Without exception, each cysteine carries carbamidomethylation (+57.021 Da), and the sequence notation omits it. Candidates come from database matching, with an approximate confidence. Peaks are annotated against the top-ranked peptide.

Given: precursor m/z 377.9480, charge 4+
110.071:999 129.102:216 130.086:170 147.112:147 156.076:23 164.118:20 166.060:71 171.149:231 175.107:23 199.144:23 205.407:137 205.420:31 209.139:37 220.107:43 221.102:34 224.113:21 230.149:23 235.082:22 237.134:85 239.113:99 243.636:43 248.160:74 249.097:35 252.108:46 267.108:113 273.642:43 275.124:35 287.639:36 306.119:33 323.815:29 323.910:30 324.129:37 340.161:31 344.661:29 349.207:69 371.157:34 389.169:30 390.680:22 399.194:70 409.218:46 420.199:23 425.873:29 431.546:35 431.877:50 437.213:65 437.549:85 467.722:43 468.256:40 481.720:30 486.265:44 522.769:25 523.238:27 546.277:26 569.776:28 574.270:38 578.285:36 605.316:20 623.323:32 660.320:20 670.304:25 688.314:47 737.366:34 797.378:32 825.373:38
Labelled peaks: 147.112 y1, 248.160 y2, 349.207 y3, 175.107 y3^2, 486.265 y4, 243.636 y4^2, 623.323 y5, 737.366 y6, 522.769 y9^2, 437.549 y11^3, 199.144 b2, 129.102 y1-H2O, 130.086 y1-NH3, 230.149 y2-H2O, 468.256 y4-H2O, 605.316 y5-H2O, 578.285 y10-H2O^2, 171.149 a2, 209.139 int(VH-CO), 221.102 int(HT-H2O), 224.113 int(HN-CO), 237.134 int(VH), 239.113 int(HT), 249.097 int(HE-H2O), 252.108 int(HN), 267.108 int(HE), 275.124 int(HH), 306.119 int(HEG-H2O), 324.129 int(HEG), 340.161 int(HTT), 389.169 int(HNH), 437.213 int(HEGL), 110.071 imm(H)
Likeliest peptide: VVHEGLHNHHTTK
Posterior probability: 0.99
Share of listed intensity explained: 72%
Bond coverage: 8 of 12
Observed mass: 1507.763 Da
Specificity: one end was not made by the enzyme
Stretches of unproven order: H3-E4, G5-H7

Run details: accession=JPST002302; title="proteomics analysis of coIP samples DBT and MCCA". Sample organism: Mus musculus. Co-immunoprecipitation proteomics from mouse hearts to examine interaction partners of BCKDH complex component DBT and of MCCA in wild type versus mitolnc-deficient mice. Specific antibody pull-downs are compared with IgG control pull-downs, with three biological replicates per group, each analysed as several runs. Sample conditions: treatment: anti-MCCA antibody pull-down. Protease for the digest: trypsin. The spectra come from Q Exactive, and fragmentation was by HCD.